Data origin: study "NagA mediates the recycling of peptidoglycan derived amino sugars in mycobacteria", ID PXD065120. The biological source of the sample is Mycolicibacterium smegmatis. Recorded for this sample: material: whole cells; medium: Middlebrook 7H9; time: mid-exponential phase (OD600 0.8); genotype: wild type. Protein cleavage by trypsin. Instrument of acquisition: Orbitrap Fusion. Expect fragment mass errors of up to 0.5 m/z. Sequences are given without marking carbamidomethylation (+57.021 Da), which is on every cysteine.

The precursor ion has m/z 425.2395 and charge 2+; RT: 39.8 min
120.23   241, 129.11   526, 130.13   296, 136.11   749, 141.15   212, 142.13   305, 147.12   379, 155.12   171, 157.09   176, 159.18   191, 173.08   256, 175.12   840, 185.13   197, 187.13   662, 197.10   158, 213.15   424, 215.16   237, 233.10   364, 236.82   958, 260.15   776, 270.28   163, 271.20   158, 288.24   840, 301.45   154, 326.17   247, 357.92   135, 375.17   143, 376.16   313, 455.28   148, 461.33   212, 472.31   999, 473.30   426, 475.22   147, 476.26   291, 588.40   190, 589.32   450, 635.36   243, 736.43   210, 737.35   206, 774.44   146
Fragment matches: y1 +K 147.12; y2 +I 260.15; y3 +D 375.17; y4 +P 472.31; y4++ 236.82; y5 +Y 635.36; y6 +T 736.43; b2 +LT 215.16; b4 +YP 475.22; y1-H2O 129.11; y4-NH3 455.28; b2-H2O 197.10; a2 187.13; imm. Y 136.11; y4 isotope 473.30
Candidate: LTYPDIK
Confidence in the match: 99%
Monoisotopic mass: 848.4644 Da; Order not shown by the fragments: none